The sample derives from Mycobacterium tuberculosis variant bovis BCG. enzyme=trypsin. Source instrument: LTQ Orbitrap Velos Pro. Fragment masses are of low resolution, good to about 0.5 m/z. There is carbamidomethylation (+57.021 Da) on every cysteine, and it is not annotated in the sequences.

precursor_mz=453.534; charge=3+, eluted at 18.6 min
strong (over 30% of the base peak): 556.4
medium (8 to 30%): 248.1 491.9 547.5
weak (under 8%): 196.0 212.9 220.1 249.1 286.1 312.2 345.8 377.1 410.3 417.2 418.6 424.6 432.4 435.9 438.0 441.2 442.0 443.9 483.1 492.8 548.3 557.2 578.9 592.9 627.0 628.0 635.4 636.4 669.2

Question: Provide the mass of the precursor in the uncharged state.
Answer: 1357.580 Da, from (m/z − 1.00728) × 3.

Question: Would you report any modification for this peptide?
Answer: No modification to report.

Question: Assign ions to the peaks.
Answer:
mz,ion
345.8,y5++
410.3,y6++ +E
491.9,y7++ +Y
556.4,y8++ +E
636.4,y9++ +C
424.6,y9+++
248.1,b2+ +SC
377.1,b3+ +E
547.5,y8-H2O++

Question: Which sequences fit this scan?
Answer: SCEYELQHHR (prob. 0.99)